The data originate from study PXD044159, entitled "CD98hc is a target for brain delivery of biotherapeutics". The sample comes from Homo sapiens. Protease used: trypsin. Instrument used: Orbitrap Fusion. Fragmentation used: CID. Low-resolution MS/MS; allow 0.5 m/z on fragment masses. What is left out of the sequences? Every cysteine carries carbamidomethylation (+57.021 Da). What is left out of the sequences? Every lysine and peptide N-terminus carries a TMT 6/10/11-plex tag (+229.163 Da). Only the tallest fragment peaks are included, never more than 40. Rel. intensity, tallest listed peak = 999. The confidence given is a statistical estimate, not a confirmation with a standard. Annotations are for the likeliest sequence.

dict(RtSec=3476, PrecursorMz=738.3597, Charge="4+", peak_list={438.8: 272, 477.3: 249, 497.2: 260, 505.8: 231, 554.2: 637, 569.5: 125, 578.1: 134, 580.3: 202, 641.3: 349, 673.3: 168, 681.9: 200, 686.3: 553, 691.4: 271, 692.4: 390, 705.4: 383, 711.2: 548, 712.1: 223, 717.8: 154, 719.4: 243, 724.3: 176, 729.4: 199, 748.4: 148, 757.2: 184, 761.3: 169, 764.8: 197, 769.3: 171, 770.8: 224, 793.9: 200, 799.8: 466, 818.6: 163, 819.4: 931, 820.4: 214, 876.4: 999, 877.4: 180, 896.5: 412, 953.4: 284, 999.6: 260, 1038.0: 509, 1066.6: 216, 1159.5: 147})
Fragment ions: 477.3 y11++; 497.2 y5+; 505.8 y12++; 554.2 y6+; 578.1 b4+; 641.3 y7+; 673.3 b5-H2O+; 691.4 b5+; 719.4 y16++; 769.3 y9+; 819.4 b6+; 820.4 b6+ iso1; 876.4 b7+; 877.4 b7+ iso1; 896.5 y20++; 953.4 y11+; 999.6 b19++; 1038.0 y23++; 1066.6 y24++; 1159.5 b10+
ID: GFSGLQGP[+15.9949]P[+15.9949]GPP[+15.9949]GSP[+15.9949]GEQGPSGASGPAGPR - 0.35; alternatively something else - 0.65
Observed mass: 2949.410 Da